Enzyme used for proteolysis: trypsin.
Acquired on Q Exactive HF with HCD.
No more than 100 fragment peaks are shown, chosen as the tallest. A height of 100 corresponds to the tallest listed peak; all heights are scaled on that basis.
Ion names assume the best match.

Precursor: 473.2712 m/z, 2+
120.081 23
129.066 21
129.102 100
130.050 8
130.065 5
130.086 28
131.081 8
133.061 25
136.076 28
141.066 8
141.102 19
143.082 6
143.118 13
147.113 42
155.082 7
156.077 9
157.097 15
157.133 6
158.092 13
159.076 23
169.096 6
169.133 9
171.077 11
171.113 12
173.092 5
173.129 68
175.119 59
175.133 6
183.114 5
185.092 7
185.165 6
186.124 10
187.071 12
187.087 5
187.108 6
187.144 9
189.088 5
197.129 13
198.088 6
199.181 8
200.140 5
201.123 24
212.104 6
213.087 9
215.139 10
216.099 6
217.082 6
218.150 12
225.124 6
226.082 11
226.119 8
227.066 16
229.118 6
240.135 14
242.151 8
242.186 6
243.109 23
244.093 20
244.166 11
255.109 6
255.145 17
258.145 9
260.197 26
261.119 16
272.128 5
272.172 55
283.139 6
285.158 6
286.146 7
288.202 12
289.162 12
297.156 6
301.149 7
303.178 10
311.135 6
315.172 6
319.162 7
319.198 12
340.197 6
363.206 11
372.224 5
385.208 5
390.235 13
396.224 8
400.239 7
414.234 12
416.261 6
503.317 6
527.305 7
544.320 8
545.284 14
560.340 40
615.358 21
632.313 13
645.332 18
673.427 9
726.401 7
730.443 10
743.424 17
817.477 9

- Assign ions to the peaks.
  y1 (147.11), y2 (218.15), y3 (319.20), y4 (390.24), y5 (503.32), y6 (560.34), y7 (673.43), y8 (730.44), y9 (817.48), b2 (129.07), b3 (216.10), y1-H2O (129.10), y1-NH3 (130.09), y2-H2O (200.14), y2-NH3 (201.12), y4-H2O (372.22), y9-H2O++ (400.24), b3-H2O (198.09), b4-H2O (255.11)

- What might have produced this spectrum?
  GASGLGLATAK [almost certain]

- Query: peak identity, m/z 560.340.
  m/z 560.340: y6, the last 6 residues (GLATAK), charge 1+.